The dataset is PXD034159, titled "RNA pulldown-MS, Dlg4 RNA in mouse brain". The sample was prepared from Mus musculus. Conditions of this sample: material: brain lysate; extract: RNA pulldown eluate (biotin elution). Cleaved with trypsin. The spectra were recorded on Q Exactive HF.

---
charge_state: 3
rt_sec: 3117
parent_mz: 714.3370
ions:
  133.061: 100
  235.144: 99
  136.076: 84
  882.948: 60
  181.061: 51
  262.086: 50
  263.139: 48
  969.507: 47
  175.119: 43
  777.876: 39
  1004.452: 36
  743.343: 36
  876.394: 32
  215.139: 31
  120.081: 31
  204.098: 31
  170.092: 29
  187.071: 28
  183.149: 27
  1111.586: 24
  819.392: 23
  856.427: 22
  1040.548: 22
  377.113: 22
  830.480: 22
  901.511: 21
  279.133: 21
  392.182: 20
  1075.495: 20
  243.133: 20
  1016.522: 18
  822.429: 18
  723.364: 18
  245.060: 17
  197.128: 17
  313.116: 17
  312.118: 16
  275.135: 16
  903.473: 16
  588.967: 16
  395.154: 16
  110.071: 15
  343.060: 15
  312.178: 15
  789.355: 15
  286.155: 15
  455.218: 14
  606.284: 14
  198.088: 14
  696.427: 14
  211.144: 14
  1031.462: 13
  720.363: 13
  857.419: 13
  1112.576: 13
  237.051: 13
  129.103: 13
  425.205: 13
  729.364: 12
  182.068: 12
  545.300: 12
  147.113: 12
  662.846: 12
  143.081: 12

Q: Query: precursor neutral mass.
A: The expression (m/z − 1.00728) × 3 evaluates to 2139.989 Da.

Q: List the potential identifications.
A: NM[Oxidation]DPLN[Deamidated]DNVAALLHQSTDR (0.98)

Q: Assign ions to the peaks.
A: {"imm(H)": 110.071, "y1": 175.119, "b2-CH4SO": 198.088, "b2-NH3": 245.060, "b2": 262.086, "b3-CH4SO": 313.116, "b3": 377.113, "y16+++": 588.967, "y5": 606.284, "y12++": 662.846, "y13++": 720.363, "y6": 743.343, "y14++": 777.876, "y7": 856.427, "y16++": 882.948, "y8": 969.507, "y9": 1040.548, "y10": 1111.586}